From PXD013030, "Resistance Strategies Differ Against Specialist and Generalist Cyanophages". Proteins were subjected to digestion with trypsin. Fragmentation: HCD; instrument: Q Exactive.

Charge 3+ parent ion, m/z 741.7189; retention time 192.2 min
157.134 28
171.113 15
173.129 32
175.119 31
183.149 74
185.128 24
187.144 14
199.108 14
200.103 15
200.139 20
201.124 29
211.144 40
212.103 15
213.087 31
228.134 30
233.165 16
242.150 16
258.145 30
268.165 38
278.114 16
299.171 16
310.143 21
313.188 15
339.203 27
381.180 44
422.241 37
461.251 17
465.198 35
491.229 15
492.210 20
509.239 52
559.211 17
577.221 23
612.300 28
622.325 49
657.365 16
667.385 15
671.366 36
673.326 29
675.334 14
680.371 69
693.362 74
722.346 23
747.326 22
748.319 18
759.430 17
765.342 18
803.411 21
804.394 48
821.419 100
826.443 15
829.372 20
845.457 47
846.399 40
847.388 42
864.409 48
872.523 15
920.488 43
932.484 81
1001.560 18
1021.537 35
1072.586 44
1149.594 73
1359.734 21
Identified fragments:
* 310.143 = y2
* 381.180 = y3
* 509.239 = y4
* 622.325 = y5
* 693.362 = y6
* 821.419 = y7
* 920.488 = y8
* 1021.537 = y9
* 1149.594 = y11
* 1359.734 = y13
* 680.371 = y13++
* 765.342 = b7
* 864.409 = b8
* 491.229 = y4-H2O
* 492.210 = y4-NH3
* 804.394 = y7-NH3
* 671.366 = y13-H2O++
* 213.087 = b2-H2O
* 577.221 = b5-H2O
* 747.326 = b7-H2O
* 748.319 = b7-NH3
* 846.399 = b8-H2O
* 847.388 = b8-NH3
* 157.134 = internal AI-CO
* 171.113 = internal LG
* 173.129 = internal SL-CO
* 183.149 = internal PI-CO
* 185.128 = internal AI
* 200.103 = internal QA
* 200.139 = internal VQ-CO
* 201.124 = internal SL
* 211.144 = internal PI
* 228.134 = internal VQ
* 242.150 = internal IQ
* 258.145 = internal SLG
* 268.165 = internal PIG
* 278.114 = internal YN
* 299.171 = internal VQA
* 313.188 = internal QAI
* 339.203 = internal PIGA
First choice: ETYNSLGVPIGATVQAIQAM[+31.9898]K
Est. probability: 90%
Modifications: dioxidation on M20 | Calculated mass: 2222.1253 Da | Precursor mass error: +4.3 ppm | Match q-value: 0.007 | Residues whose order the peaks leave open: E1-G7, P9-I10, G11-A12, M20-K21